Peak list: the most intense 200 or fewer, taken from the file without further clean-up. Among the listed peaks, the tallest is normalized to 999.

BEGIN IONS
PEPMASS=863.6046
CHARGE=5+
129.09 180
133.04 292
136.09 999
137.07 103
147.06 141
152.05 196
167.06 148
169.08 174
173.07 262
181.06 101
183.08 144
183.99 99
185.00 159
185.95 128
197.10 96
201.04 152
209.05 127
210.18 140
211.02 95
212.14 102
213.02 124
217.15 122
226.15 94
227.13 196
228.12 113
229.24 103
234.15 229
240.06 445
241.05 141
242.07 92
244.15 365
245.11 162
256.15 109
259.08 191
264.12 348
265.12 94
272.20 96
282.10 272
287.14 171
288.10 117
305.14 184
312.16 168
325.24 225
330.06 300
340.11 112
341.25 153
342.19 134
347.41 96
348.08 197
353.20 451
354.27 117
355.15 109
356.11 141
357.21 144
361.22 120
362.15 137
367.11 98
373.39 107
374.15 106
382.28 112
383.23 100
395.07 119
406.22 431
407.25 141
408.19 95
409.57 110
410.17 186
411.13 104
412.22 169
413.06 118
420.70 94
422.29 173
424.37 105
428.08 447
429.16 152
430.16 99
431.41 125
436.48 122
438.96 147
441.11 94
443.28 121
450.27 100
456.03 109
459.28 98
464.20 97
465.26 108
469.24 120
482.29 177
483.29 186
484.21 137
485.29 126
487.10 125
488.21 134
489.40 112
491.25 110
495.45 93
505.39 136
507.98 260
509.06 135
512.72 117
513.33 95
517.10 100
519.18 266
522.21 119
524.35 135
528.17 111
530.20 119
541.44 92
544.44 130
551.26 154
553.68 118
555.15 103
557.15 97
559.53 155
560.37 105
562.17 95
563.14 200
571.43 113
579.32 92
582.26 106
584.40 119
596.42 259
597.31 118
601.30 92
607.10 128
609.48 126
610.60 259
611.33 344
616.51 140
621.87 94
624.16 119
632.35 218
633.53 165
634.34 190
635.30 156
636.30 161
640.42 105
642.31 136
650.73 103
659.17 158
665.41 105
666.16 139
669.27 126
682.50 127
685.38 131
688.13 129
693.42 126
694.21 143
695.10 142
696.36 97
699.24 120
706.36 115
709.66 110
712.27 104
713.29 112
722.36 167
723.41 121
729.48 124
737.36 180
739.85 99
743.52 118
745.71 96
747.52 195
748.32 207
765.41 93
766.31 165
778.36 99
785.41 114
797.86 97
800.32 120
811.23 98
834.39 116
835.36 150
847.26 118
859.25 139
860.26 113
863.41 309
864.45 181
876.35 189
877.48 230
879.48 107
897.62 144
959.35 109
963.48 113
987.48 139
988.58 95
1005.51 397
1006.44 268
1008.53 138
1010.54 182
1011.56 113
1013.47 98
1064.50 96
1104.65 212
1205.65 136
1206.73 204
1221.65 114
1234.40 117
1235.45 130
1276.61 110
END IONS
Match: DQPAALPLAAEETANLPPS(+79.97)PPPS(+79.97)PASEQTATVEEDLLTASK
Confidence: 35%
Runners-up: DQPAALPLAAEETANLPPS(+79.97)PPPSPAS(+79.97)EQTATVEEDLLTASK, 15%; DQPAALPLAAEETANLPPS(+79.97)PPPSPASEQT(+79.97)ATVEEDLLTASK, 10%; DQPAALPLAAEETANLPPSPPPS(+79.97)PAS(+79.97)EQTATVEEDLLTASK, 10%
Too few site-determining ions to place the modification firmly.
Fragment assignments (top candidate): 147.06 -> y1; 234.15 -> y2; 244.15 -> b2; 305.14 -> y3; 406.22 -> y4; 407.25 -> y4 13C; 412.22 -> b4; 465.26 -> b5-H2O; 483.29 -> b5; 632.35 -> y6; 693.42 -> b7; 747.52 -> y7; 877.48 -> b9; 1005.51 -> y9; 1006.44 -> y9 13C; 1104.65 -> y10; 1205.65 -> y11; 1276.61 -> y12

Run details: Sample organism: Mus musculus. Which instrument? Orbitrap Fusion Lumos. MS2 resolution: low (0.5 m/z tolerance).